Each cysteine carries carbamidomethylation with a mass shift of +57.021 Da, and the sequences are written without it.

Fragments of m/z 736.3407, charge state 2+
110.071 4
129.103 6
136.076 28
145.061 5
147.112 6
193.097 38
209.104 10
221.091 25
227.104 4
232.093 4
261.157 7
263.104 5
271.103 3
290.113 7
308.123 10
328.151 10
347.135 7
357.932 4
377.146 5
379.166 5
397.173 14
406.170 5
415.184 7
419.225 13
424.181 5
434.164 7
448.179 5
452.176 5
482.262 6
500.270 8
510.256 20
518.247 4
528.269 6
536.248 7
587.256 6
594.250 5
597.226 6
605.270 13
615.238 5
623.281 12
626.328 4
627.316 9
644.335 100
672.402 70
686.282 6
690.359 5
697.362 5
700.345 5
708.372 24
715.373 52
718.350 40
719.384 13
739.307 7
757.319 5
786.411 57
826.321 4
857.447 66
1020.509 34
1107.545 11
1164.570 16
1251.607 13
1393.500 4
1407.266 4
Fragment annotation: 147.112: y1 +K; 261.157: y2 +N; 419.225: y4 +GT; 644.335: y6 +PQ; 715.373: y7 +A; 786.411: y8 +A; 857.447: y9 +A; 1020.509: y10 +Y; 1107.545: y11 +S; 1164.570: y12 +G; 1251.607: y13 +S; 221.091: b2 +GY; 308.123: b3 +S; 452.176: b5 +GS; 615.238: b6 +Y; 686.282: b7 +A; 757.319: b8 +A; 129.103: y1-H2O; 626.328: y6-H2O; 627.316: y6-NH3; 697.362: y7-H2O; 290.113: b3-H2O; 347.135: b4-H2O; 434.164: b5-H2O; 597.226: b6-H2O; 739.307: b8-H2O; 193.097: a2; 424.181: a5; 145.061: internal SG; 232.093: internal SGS; 136.076: immonium Y
Suggested sequence: GYSGSYAAAPQGTNK, probability 0.99
Residues the ladder does not order: G1-Y2, P10-Q11, G12-T13

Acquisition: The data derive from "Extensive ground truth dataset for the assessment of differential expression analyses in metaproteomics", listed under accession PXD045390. Protease: trypsin. Precursors were fragmented using HCD; instrument: Orbitrap Exploris 480.